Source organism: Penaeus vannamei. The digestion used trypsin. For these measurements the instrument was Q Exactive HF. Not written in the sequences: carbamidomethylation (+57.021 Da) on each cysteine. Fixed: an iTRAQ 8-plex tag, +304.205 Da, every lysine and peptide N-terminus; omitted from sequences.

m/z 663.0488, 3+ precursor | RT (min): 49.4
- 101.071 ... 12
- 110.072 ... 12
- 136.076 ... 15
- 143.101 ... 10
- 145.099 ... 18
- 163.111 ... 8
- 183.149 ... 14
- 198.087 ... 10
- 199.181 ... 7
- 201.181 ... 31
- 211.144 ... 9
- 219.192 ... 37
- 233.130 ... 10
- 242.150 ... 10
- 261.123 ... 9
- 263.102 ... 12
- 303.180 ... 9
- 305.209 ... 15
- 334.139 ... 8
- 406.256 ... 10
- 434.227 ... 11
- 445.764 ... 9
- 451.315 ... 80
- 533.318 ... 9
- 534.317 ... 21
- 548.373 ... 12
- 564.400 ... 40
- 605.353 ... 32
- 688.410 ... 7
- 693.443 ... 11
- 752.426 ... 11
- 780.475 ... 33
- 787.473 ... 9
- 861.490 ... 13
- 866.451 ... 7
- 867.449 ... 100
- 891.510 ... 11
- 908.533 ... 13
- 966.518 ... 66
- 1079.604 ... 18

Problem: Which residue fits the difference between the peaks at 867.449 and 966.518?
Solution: The gap is 99.069, which matches valine (V), residue mass 99.068.

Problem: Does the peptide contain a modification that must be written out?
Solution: No reportable modification.

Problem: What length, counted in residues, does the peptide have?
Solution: Its length is 12 residues.

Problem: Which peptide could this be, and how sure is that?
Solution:
1. TQAFDVIQSELK	99%

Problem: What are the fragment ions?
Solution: immonium Q (101.071); IQ internal (242.150); FD internal (263.102); AFD internal (334.139); b1 (406.256); y5-H2O²⁺ (445.764); y1 (451.315); b2 (534.317); y2 (564.400); b3 (605.353); y3 (693.443); b4 (752.426); y4 (780.475); b5 (867.449); y5-NH3 (891.510); y5 (908.533); b6 (966.518); b7 (1079.604)

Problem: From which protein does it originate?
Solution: Putative CD81 protein (C7M84_009155, A0A423T7P8), residues 280 to 291.

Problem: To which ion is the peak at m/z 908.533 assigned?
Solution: For m/z 908.533, the assignment is y5: the last 5 residues (QSELK), charge 1+.

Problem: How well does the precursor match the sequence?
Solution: With a calculated m/z of 663.0488, the error comes to -0.1 ppm.

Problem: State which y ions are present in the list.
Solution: y1, y2, y3, y4 and y5.